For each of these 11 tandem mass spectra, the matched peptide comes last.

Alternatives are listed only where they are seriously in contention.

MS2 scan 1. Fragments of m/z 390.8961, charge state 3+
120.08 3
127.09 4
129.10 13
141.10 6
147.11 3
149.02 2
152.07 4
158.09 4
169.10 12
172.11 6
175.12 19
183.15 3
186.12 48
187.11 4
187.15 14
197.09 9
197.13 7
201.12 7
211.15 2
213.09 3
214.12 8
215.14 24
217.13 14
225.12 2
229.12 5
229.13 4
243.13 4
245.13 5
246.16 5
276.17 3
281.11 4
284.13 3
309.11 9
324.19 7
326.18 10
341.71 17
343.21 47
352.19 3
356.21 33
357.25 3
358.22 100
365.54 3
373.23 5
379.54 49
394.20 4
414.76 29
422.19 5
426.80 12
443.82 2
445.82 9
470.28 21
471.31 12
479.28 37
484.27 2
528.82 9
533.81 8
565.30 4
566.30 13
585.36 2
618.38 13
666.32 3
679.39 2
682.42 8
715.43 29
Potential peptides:
- NVEIPFKPAR, probability 99%
Peak assignments:
120.08 3 imm. F
127.09 4 ?
129.10 13 ?
141.10 6 internal PA-CO
147.11 3 ?
149.02 2 ?
152.07 4 ?
158.09 4 y1-NH3
169.10 12 internal PA
172.11 6 y3 2+
175.12 19 y1
183.15 3 internal IP-CO
186.12 48 a2
187.11 4 ?
187.15 14 ?
197.09 9 b2-NH3
197.13 7 ?
201.12 7 ?
211.15 2 internal IP
213.09 3 ?
214.12 8 b2
215.14 24 internal EI-CO
217.13 14 internal PF-CO
225.12 2 internal EI-H2O
229.12 5 ?
229.13 4 ?
243.13 4 internal EI
245.13 5 internal PF
246.16 5 y2
276.17 3 internal FK
281.11 4 ?
284.13 3 ?
309.11 9 ?
324.19 7 ?
326.18 10 y3-NH3
341.71 17 ?
343.21 47 y3
352.19 3 ?
356.21 33 ?
357.25 3 ?
358.22 100 y6 2+
365.54 3 ?
373.23 5 internal PFK
379.54 49 ?
394.20 4 ?
414.76 29 y7 2+
422.19 5 ?
426.80 12 ?
443.82 2 ?
445.82 9 ?
470.28 21 y8-H2O 2+
471.31 12 y4
479.28 37 y8 2+
484.27 2 ?
528.82 9 y9 2+
533.81 8 ?
565.30 4 ?
566.30 13 ?
585.36 2 ?
618.38 13 y5
666.32 3 ?
679.39 2 ?
682.42 8 ?
715.43 29 y6

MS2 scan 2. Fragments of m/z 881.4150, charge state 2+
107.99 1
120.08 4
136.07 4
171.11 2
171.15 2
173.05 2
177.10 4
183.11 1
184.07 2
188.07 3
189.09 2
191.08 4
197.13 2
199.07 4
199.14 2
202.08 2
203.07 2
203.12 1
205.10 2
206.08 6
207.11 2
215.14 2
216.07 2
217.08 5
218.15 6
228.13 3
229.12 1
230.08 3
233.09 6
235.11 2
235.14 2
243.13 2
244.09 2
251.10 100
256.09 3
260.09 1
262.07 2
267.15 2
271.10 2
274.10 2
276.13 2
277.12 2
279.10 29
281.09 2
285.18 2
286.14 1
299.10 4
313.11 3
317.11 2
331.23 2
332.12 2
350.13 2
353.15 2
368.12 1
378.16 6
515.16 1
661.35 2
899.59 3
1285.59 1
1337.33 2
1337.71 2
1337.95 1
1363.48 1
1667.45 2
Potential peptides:
- DYVVAGFFSDGGSELAK, probability 90%
Peak assignments:
107.99 1 ?
120.08 4 imm. F
136.07 4 imm. Y
171.11 2 internal VA
171.15 2 internal VV-CO
173.05 2 internal DG
177.10 4 internal GF-CO
183.11 1 ?
184.07 2 internal GGS-H2O
188.07 3 ?
189.09 2 internal SE-CO
191.08 4 ?
197.13 2 ?
199.07 4 internal SE-H2O
199.14 2 internal VV
202.08 2 internal GGS
203.07 2 internal SD
203.12 1 ?
205.10 2 internal GF
206.08 6 ?
207.11 2 internal FS-CO
215.14 2 internal EL-CO
216.07 2 ?
217.08 5 internal SE
218.15 6 y2
228.13 3 internal VAG
229.12 1 ?
230.08 3 internal DGG
233.09 6 ?
235.11 2 internal FS
235.14 2 ?
243.13 2 internal EL
244.09 2 ?
251.10 100 a2
256.09 3 internal GSE-H2O
260.09 1 internal SDG
262.07 2 ?
267.15 2 ?
271.10 2 ?
274.10 2 internal GSE
276.13 2 internal AGF
277.12 2 ?
279.10 29 b2
281.09 2 ?
285.18 2 ?
286.14 1 ?
299.10 4 ?
313.11 3 ?
317.11 2 internal SDGG
331.23 2 y3
332.12 2 internal FSD-H2O
350.13 2 internal FSD
353.15 2 ?
368.12 1 ?
378.16 6 b3
515.16 1 ?
661.35 2 y7
899.59 3 ?
1285.59 1 y13
1337.33 2 ?
1337.71 2 ?
1337.95 1 ?
1363.48 1 ?
1667.45 2 ?

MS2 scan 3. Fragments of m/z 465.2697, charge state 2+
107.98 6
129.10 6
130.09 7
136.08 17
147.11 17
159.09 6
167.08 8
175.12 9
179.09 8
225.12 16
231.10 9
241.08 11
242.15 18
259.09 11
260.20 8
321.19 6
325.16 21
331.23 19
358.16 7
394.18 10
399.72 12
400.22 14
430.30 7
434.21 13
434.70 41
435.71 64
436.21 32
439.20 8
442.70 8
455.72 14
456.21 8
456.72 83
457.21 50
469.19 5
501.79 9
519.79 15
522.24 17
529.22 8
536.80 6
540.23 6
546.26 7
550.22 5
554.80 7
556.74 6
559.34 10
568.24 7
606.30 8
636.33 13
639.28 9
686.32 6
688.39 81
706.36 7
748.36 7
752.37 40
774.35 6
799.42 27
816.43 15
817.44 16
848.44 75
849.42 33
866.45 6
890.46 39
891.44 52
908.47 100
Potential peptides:
- LQEEVALK, probability 99%
Peak assignments:
107.98 6 ?
129.10 6 y1-H2O
130.09 7 y1-NH3
136.08 17 ?
147.11 17 y1
159.09 6 ?
167.08 8 ?
175.12 9 ?
179.09 8 ?
225.12 16 b2-NH3
231.10 9 ?
241.08 11 ?
242.15 18 b2
259.09 11 ?
260.20 8 y2
321.19 6 ?
325.16 21 ?
331.23 19 y3
358.16 7 ?
394.18 10 ?
399.72 12 y7-H2O 2+
400.22 14 y7-NH3 2+
430.30 7 y4
434.21 13 ?
434.70 41 ?
435.71 64 ?
436.21 32 ?
439.20 8 ?
442.70 8 ?
455.72 14 ?
456.21 8 ?
456.72 83 ?
457.21 50 ?
469.19 5 ?
501.79 9 ?
519.79 15 ?
522.24 17 ?
529.22 8 ?
536.80 6 ?
540.23 6 ?
546.26 7 ?
550.22 5 ?
554.80 7 ?
556.74 6 ?
559.34 10 y5
568.24 7 ?
606.30 8 ?
636.33 13 ?
639.28 9 ?
686.32 6 ?
688.39 81 y6
706.36 7 ?
748.36 7 ?
752.37 40 ?
774.35 6 ?
799.42 27 y7-NH3
816.43 15 y7
817.44 16 y7 iso1
848.44 75 ?
849.42 33 ?
866.45 6 ?
890.46 39 ?
891.44 52 ?
908.47 100 ?

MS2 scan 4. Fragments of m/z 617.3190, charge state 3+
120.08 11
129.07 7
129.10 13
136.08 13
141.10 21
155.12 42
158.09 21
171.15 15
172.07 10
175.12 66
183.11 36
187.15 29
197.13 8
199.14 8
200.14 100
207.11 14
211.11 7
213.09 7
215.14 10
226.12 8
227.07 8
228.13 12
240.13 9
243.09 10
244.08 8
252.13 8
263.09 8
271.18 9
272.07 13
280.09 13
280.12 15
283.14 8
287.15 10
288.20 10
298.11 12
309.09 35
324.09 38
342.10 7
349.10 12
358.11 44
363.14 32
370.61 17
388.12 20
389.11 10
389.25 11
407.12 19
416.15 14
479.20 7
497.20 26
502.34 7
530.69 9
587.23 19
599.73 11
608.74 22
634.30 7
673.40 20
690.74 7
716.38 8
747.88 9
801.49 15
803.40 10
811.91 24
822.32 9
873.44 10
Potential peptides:
- NIQC[Carbamidomethyl]FRDDKGNLTIR, probability 99%
Peak assignments:
120.08 11 imm. F
129.07 7 ?
129.10 13 ?
136.08 13 ?
141.10 21 ?
155.12 42 ?
158.09 21 y1-NH3
171.15 15 ?
172.07 10 ?
175.12 66 y1
183.11 36 ?
187.15 29 ?
197.13 8 ?
199.14 8 ?
200.14 100 a2
207.11 14 ?
211.11 7 b2-NH3
213.09 7 ?
215.14 10 ?
226.12 8 ?
227.07 8 ?
228.13 12 b2
240.13 9 ?
243.09 10 ?
244.08 8 ?
252.13 8 ?
263.09 8 ?
271.18 9 y2-NH3
272.07 13 ?
280.09 13 ?
280.12 15 ?
283.14 8 ?
287.15 10 ?
288.20 10 y2
298.11 12 ?
309.09 35 ?
324.09 38 ?
342.10 7 ?
349.10 12 ?
358.11 44 ?
363.14 32 ?
370.61 17 ?
388.12 20 ?
389.11 10 ?
389.25 11 y3
407.12 19 ?
416.15 14 ?
479.20 7 ?
497.20 26 ?
502.34 7 y4
530.69 9 ?
587.23 19 ?
599.73 11 ?
608.74 22 ?
634.30 7 ?
673.40 20 y6
690.74 7 ?
716.38 8 ?
747.88 9 y12 2+
801.49 15 y7
803.40 10 y13-NH3 2+
811.91 24 y13 2+
822.32 9 ?
873.44 10 ?

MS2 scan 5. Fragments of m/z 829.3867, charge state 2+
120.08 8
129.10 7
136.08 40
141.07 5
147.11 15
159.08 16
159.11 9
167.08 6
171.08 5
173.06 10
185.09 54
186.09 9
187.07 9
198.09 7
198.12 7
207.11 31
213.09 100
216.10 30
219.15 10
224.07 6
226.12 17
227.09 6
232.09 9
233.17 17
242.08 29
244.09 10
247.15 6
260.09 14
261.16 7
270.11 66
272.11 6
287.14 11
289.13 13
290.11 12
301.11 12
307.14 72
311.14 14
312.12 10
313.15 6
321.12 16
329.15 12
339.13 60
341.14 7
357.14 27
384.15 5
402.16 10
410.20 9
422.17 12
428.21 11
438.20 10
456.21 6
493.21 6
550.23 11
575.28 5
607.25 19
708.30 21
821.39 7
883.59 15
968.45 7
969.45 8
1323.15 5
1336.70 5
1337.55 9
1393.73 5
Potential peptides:
- YAPDGSVFITGGADC[Carbamidomethyl]K, probability 99%
Peak assignments:
120.08 8 imm. F
129.10 7 y1-H2O
136.08 40 imm. Y
141.07 5 ?
147.11 15 y1
159.08 16 ?
159.11 9 ?
167.08 6 ?
171.08 5 ?
173.06 10 ?
185.09 54 ?
186.09 9 internal GGA
187.07 9 ?
198.09 7 internal TGG-H2O
198.12 7 ?
207.11 31 a2
213.09 100 ?
216.10 30 internal TGG
219.15 10 ?
224.07 6 ?
226.12 17 ?
227.09 6 ?
232.09 9 ?
233.17 17 ?
242.08 29 internal DGS-H2O
244.09 10 internal GAD
247.15 6 ?
260.09 14 internal DGS
261.16 7 ?
270.11 66 internal PDG
272.11 6 ?
287.14 11 internal TGGA
289.13 13 y2-H2O
290.11 12 y2-NH3
301.11 12 internal GGAD
307.14 72 y2
311.14 14 ?
312.12 10 ?
313.15 6 ?
321.12 16 ?
329.15 12 ?
339.13 60 ?
341.14 7 internal APDG
357.14 27 internal PDGS
384.15 5 ?
402.16 10 ?
410.20 9 ?
422.17 12 y3
428.21 11 ?
438.20 10 ?
456.21 6 internal PDGSV
493.21 6 y4
550.23 11 y5
575.28 5 ?
607.25 19 y6
708.30 21 y7
821.39 7 y8
883.59 15 ?
968.45 7 y9
969.45 8 ?
1323.15 5 ?
1336.70 5 ?
1337.55 9 ?
1393.73 5 ?

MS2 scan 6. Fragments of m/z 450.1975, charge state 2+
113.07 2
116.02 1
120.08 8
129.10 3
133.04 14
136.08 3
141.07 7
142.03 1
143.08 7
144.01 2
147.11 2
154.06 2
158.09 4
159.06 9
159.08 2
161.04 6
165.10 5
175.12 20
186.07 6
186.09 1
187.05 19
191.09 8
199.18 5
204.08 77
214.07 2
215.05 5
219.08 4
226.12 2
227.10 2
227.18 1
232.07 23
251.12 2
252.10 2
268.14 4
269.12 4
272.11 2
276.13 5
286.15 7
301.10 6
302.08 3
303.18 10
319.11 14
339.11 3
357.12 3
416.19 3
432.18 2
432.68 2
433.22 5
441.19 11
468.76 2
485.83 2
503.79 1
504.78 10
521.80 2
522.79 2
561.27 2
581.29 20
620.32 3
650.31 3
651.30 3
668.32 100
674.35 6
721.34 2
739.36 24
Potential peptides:
- C[Carbamidomethyl]ASMFQR, probability 98%
Peak assignments:
113.07 2 ?
116.02 1 ?
120.08 8 imm. F
129.10 3 ?
133.04 14 a1
136.08 3 ?
141.07 7 internal AS-H2O
142.03 1 ?
143.08 7 ?
144.01 2 ?
147.11 2 ?
154.06 2 ?
158.09 4 y1-NH3
159.06 9 ?
159.08 2 internal AS
161.04 6 ?
165.10 5 ?
175.12 20 y1
186.07 6 ?
186.09 1 ?
187.05 19 ?
191.09 8 internal SM-CO
199.18 5 ?
204.08 77 a2
214.07 2 b2-H2O
215.05 5 ?
219.08 4 internal SM
226.12 2 ?
227.10 2 ?
227.18 1 ?
232.07 23 b2
251.12 2 ?
252.10 2 ?
268.14 4 ?
269.12 4 ?
272.11 2 ?
276.13 5 internal FQ
286.15 7 y2-NH3
301.10 6 b3-H2O
302.08 3 ?
303.18 10 y2
319.11 14 b3
339.11 3 ?
357.12 3 ?
416.19 3 ?
432.18 2 ?
432.68 2 ?
433.22 5 y3-NH3
441.19 11 p-H2O 2+
468.76 2 ?
485.83 2 ?
503.79 1 ?
504.78 10 ?
521.80 2 ?
522.79 2 ?
561.27 2 ?
581.29 20 y4
620.32 3 ?
650.31 3 y5-H2O
651.30 3 y5-NH3
668.32 100 y5
674.35 6 ?
721.34 2 y6-H2O
739.36 24 y6

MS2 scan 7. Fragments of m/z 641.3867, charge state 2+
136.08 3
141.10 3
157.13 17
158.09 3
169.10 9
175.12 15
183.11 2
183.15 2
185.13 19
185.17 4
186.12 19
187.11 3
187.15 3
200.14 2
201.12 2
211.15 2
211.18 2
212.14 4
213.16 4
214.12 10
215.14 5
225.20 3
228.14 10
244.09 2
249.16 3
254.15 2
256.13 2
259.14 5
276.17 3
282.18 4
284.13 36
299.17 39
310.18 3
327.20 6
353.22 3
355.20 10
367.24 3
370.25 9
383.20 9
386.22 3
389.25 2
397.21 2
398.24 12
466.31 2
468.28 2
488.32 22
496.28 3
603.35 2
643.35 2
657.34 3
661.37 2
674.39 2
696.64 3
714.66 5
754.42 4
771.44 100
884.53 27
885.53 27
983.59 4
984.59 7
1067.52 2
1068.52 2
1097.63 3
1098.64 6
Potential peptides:
- ALNVLPADVLTR, probability 99%
Peak assignments:
136.08 3 ?
141.10 3 internal PA-CO
157.13 17 a2
158.09 3 y1-NH3
169.10 9 internal PA
175.12 15 y1
183.11 2 ?
183.15 2 internal LP-CO
185.13 19 b2
185.17 4 internal VL-CO
186.12 19 internal NV-CO
187.11 3 ?
187.15 3 internal LT-CO
200.14 2 internal LN-CO
201.12 2 ?
211.15 2 internal LP
211.18 2 ?
212.14 4 ?
213.16 4 internal VL
214.12 10 internal NV
215.14 5 internal LT
225.20 3 ?
228.14 10 internal LN
244.09 2 ?
249.16 3 ?
254.15 2 ?
256.13 2 ?
259.14 5 y2-NH3
276.17 3 y2
282.18 4 internal LPA
284.13 36 internal PAD
299.17 39 b3
310.18 3 ?
327.20 6 internal LNV
353.22 3 ?
355.20 10 ?
367.24 3 ?
370.25 9 a4
383.20 9 internal PADV
386.22 3 y7 2+
389.25 2 y3
397.21 2 internal LPAD
398.24 12 b4
466.31 2 ?
468.28 2 ?
488.32 22 y4
496.28 3 internal PADVL
603.35 2 y5
643.35 2 ?
657.34 3 ?
661.37 2 ?
674.39 2 y6
696.64 3 ?
714.66 5 ?
754.42 4 y7-NH3
771.44 100 y7
884.53 27 y8
885.53 27 y8 iso1
983.59 4 y9
984.59 7 ?
1067.52 2 ?
1068.52 2 ?
1097.63 3 y10
1098.64 6 ?

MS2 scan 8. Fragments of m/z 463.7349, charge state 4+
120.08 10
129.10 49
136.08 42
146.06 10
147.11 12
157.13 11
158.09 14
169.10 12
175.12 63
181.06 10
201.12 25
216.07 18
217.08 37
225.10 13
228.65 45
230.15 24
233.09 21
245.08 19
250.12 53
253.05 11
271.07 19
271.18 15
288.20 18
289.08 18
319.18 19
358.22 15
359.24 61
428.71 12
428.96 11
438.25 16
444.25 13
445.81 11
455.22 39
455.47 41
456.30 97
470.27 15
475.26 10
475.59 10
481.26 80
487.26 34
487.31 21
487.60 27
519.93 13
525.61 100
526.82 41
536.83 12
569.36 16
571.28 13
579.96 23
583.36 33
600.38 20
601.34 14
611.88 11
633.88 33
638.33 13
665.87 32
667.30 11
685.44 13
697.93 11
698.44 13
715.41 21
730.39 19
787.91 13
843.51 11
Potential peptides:
- NYDEEETKKDIQALR, probability 99%
Peak assignments:
120.08 10 ?
129.10 49 ?
136.08 42 imm. Y
146.06 10 ?
147.11 12 ?
157.13 11 ?
158.09 14 y1-NH3
169.10 12 ?
175.12 63 y1
181.06 10 ?
201.12 25 ?
216.07 18 ?
217.08 37 internal DE-CO
225.10 13 ?
228.65 45 ?
230.15 24 internal TK
233.09 21 ?
245.08 19 internal DE
250.12 53 a2
253.05 11 ?
271.07 19 ?
271.18 15 y2-NH3
288.20 18 y2
289.08 18 ?
319.18 19 ?
358.22 15 y9 3+
359.24 61 y3
428.71 12 ?
428.96 11 ?
438.25 16 ?
444.25 13 y11 3+
445.81 11 ?
455.22 39 ?
455.47 41 ?
456.30 97 ?
470.27 15 y4-NH3
475.26 10 ?
475.59 10 ?
481.26 80 ?
487.26 34 ?
487.31 21 ?
487.60 27 ?
519.93 13 ?
525.61 100 y13 3+
526.82 41 ?
536.83 12 y9 2+
569.36 16 ?
571.28 13 ?
579.96 23 y14 3+
583.36 33 y5-NH3
600.38 20 y5
601.34 14 ?
611.88 11 ?
633.88 33 ?
638.33 13 ?
665.87 32 y11 2+
667.30 11 ?
685.44 13 ?
697.93 11 ?
698.44 13 ?
715.41 21 y6
730.39 19 y12 2+
787.91 13 y13 2+
843.51 11 y7

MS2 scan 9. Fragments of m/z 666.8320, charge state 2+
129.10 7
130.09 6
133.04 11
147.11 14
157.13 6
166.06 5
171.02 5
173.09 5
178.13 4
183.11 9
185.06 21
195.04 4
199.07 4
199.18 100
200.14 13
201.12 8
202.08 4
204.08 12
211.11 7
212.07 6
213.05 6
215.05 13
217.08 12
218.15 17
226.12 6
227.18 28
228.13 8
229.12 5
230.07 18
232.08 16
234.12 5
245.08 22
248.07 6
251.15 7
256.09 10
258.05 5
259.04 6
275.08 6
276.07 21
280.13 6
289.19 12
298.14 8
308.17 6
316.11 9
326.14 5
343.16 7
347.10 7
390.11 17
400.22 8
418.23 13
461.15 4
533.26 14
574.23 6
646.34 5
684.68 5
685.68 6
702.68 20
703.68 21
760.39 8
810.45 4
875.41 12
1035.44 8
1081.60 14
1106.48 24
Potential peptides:
- IIAC[Carbamidomethyl]DNLDEAAK, probability 99%
Peak assignments:
129.10 7 y1-H2O
130.09 6 y1-NH3
133.04 11 imm. C(cam)
147.11 14 y1
157.13 6 ?
166.06 5 ?
171.02 5 ?
173.09 5 ?
178.13 4 ?
183.11 9 ?
185.06 21 ?
195.04 4 ?
199.07 4 ?
199.18 100 a2
200.14 13 y2-H2O
201.12 8 y2-NH3
202.08 4 ?
204.08 12 ?
211.11 7 ?
212.07 6 ?
213.05 6 ?
215.05 13 ?
217.08 12 ?
218.15 17 y2
226.12 6 ?
227.18 28 b2
228.13 8 ?
229.12 5 ?
230.07 18 ?
232.08 16 ?
234.12 5 ?
245.08 22 ?
248.07 6 ?
251.15 7 ?
256.09 10 ?
258.05 5 ?
259.04 6 ?
275.08 6 ?
276.07 21 ?
280.13 6 ?
289.19 12 y3
298.14 8 ?
308.17 6 ?
316.11 9 internal DEA
326.14 5 ?
343.16 7 internal DNL
347.10 7 internal AC[Carbamidomethyl]D
390.11 17 internal C[Carbamidomethyl]DN
400.22 8 y4-H2O
418.23 13 y4
461.15 4 internal AC[Carbamidomethyl]DN
533.26 14 y5
574.23 6 ?
646.34 5 y6
684.68 5 ?
685.68 6 ?
702.68 20 ?
703.68 21 ?
760.39 8 y7
810.45 4 ?
875.41 12 y8
1035.44 8 y9
1081.60 14 ?
1106.48 24 y10

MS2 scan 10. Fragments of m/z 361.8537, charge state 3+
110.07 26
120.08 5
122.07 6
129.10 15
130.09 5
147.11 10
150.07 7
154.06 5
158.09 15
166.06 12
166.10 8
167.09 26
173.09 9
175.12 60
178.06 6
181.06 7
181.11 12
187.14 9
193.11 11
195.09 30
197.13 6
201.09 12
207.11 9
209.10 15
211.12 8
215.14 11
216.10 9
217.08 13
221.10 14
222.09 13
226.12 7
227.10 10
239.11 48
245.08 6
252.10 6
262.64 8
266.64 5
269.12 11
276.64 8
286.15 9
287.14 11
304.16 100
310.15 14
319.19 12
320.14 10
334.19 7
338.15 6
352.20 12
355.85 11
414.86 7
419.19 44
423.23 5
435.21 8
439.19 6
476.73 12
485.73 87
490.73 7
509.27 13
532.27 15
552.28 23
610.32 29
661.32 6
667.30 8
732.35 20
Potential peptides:
- LTHAELDER, probability 99%
Peak assignments:
110.07 26 imm. H
120.08 5 ?
122.07 6 ?
129.10 15 ?
130.09 5 ?
147.11 10 ?
150.07 7 ?
154.06 5 ?
158.09 15 y1-NH3
166.06 12 ?
166.10 8 ?
167.09 26 ?
173.09 9 internal AE-CO
175.12 60 y1
178.06 6 ?
181.06 7 ?
181.11 12 internal HA-CO
187.14 9 a2
193.11 11 ?
195.09 30 ?
197.13 6 b2-H2O
201.09 12 internal AE
207.11 9 ?
209.10 15 internal HA
211.12 8 internal TH-CO
215.14 11 b2
216.10 9 ?
217.08 13 internal DE-CO
221.10 14 internal TH-H2O
222.09 13 ?
226.12 7 ?
227.10 10 ?
239.11 48 internal TH
245.08 6 internal DE
252.10 6 ?
262.64 8 ?
266.64 5 y4 2+
269.12 11 ?
276.64 8 b5 2+
286.15 9 y2-H2O
287.14 11 y2-NH3
304.16 100 y2
310.15 14 internal THA
319.19 12 ?
320.14 10 internal HAE-H2O
334.19 7 b3-H2O
338.15 6 internal HAE
352.20 12 b3
355.85 11 p-H2O 3+
414.86 7 ?
419.19 44 y3
423.23 5 b4
435.21 8 y7 2+
439.19 6 internal THAE
476.73 12 y8-H2O 2+
485.73 87 y8 2+
490.73 7 ?
509.27 13 ?
532.27 15 y4
552.28 23 b5
610.32 29 ?
661.32 6 y5
667.30 8 ?
732.35 20 y6

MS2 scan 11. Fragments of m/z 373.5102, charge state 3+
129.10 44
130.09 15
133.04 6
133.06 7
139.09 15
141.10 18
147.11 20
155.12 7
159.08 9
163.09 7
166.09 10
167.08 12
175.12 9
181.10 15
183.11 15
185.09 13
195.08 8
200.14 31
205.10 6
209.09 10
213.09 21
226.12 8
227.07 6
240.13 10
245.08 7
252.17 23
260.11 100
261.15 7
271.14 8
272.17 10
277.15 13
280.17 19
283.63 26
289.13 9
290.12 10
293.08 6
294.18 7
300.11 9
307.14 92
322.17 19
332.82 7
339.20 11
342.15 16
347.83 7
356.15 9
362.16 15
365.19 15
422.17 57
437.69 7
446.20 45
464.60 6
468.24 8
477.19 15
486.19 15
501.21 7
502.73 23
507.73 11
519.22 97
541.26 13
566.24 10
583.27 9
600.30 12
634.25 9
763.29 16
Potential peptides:
- NLKEDPDC[Carbamidomethyl]K, probability 99%
Peak assignments:
129.10 44 y1-H2O
130.09 15 y1-NH3
133.04 6 imm. C(cam)
133.06 7 ?
139.09 15 ?
141.10 18 ?
147.11 20 y1
155.12 7 ?
159.08 9 ?
163.09 7 ?
166.09 10 ?
167.08 12 ?
175.12 9 ?
181.10 15 ?
183.11 15 ?
185.09 13 internal DP-CO
195.08 8 ?
200.14 31 a2
205.10 6 ?
209.09 10 ?
213.09 21 internal DP
226.12 8 ?
227.07 6 internal ED-H2O
240.13 10 ?
245.08 7 internal ED
252.17 23 ?
260.11 100 y4 2+
261.15 7 ?
271.14 8 ?
272.17 10 ?
277.15 13 ?
280.17 19 ?
283.63 26 ?
289.13 9 y2-H2O
290.12 10 y2-NH3
293.08 6 ?
294.18 7 ?
300.11 9 ?
307.14 92 y2
322.17 19 ?
332.82 7 ?
339.20 11 b3-NH3
342.15 16 ?
347.83 7 ?
356.15 9 ?
362.16 15 ?
365.19 15 ?
422.17 57 y3
437.69 7 y7-NH3 2+
446.20 45 y7 2+
464.60 6 ?
468.24 8 b4-NH3
477.19 15 ?
486.19 15 ?
501.21 7 y4-H2O
502.73 23 y8 2+
507.73 11 ?
519.22 97 y4
541.26 13 ?
566.24 10 ?
583.27 9 b5-NH3
600.30 12 b5
634.25 9 y5
763.29 16 y6

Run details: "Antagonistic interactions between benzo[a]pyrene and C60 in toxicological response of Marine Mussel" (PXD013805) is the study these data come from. The sample originates from Mytilus galloprovincialis. Conditions of this sample: material: digestive gland. Proteolytic enzyme: trypsin. The instrument used was LTQ Orbitrap Velos.